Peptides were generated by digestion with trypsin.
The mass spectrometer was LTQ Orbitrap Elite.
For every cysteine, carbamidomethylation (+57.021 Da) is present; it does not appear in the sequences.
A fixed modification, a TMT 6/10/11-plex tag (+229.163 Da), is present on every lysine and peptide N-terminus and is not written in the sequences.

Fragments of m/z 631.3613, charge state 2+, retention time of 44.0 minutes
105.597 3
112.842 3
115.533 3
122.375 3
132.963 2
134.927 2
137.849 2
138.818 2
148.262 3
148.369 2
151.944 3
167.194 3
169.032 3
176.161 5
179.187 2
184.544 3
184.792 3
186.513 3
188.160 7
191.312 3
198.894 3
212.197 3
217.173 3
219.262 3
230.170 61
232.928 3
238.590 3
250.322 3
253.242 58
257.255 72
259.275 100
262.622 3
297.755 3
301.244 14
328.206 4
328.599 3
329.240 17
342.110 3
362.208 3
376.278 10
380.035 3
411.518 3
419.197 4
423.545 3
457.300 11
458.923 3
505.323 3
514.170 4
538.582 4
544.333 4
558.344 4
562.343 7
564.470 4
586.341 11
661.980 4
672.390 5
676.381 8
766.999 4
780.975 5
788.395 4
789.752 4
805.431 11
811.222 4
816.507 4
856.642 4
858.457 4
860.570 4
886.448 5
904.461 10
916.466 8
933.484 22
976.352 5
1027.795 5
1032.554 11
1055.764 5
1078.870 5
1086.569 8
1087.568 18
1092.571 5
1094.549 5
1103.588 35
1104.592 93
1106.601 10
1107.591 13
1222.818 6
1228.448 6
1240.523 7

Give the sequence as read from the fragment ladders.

Precursor m/z = 631.3613, charge = 2+, neutral mass = 1260.708 Da.

y series | from C-terminus | start H2O + H+ (19.018):
y1 376.278: +357.260 = K(+229.16)
y2 505.323: +129.045 = E
y3 562.343: +57.020 = G
y4 676.381: +114.038 = N
y5 805.431: +129.050 = E
y6 933.484: +128.053 = Q
Whole peptide (MH+) minus the last y ion: 328.23 = V with the terminal +229.16

Starting from a proton (1.007), the b series reads from the N-terminus:
b1 329.240: +328.233 = V with the terminal +229.16
b2 457.300: +128.060 = Q
b3 586.341: +129.041 = E
b(n) 886.448: +300.107 = a gap (could be H + Y, or N + W, in either order)
Remainder from the last b ion to MH+ minus water: 357.26 = K(+229.16)

So the match is VQENGEK, and its mass works out to 1260.708 Da.

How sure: confident, 98%
Labelled peaks: [(230.17, "cleaved tag"), (301.24, "a1"), (329.24, "b1"), (376.28, "y1"), (457.30, "b2"), (505.32, "y2"), (544.33, "y3-H2O"), (558.34, "a3"), (562.34, "y3"), (586.34, "b3"), (676.38, "y4"), (788.40, "y5-NH3"), (805.43, "y5"), (858.46, "a6"), (886.45, "b6"), (916.47, "y6-NH3"), (933.48, "y6")]